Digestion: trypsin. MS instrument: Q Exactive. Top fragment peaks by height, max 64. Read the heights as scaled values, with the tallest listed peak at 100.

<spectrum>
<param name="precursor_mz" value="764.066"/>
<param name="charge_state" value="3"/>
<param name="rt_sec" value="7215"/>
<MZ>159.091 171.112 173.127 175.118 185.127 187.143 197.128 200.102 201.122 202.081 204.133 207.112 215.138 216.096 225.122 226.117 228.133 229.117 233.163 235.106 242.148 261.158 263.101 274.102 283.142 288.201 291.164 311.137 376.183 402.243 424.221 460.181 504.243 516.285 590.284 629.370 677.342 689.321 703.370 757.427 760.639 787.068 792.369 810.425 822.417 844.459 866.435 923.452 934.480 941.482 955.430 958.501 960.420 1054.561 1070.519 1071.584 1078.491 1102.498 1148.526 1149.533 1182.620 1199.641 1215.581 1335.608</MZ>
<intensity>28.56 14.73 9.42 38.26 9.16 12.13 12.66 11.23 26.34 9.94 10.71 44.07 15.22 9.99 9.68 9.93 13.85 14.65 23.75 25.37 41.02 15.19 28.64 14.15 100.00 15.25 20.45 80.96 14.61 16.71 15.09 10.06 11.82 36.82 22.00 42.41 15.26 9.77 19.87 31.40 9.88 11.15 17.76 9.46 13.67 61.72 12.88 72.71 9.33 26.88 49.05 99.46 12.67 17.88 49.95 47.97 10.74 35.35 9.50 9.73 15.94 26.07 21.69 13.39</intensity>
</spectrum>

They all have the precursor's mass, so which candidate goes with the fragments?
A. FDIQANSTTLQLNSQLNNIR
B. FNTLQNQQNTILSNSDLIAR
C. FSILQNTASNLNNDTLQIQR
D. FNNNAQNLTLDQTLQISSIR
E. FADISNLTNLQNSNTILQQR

The answer is FDIQANSTTLQLNSQLNNIR, option A. Compare the matched b and y ions: 14 for A, 1 for B, 3 for C, 2 for D and 1 for E.

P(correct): 99%
What each peak is: y1 = 175.118 | a2 = 235.106 | b2 = 263.101 | y2 = 288.201 | b3 = 376.183 | y3 = 402.243 | b4 = 504.243 | y4 = 516.285 | y5 = 629.370 | b6 = 689.321 | y6 = 757.427 | y7 = 844.459 | y8-NH3 = 941.482 | y8 = 958.501 | y9-NH3 = 1054.561 | y9 = 1071.584 | y10-NH3 = 1182.620 | y10 = 1199.641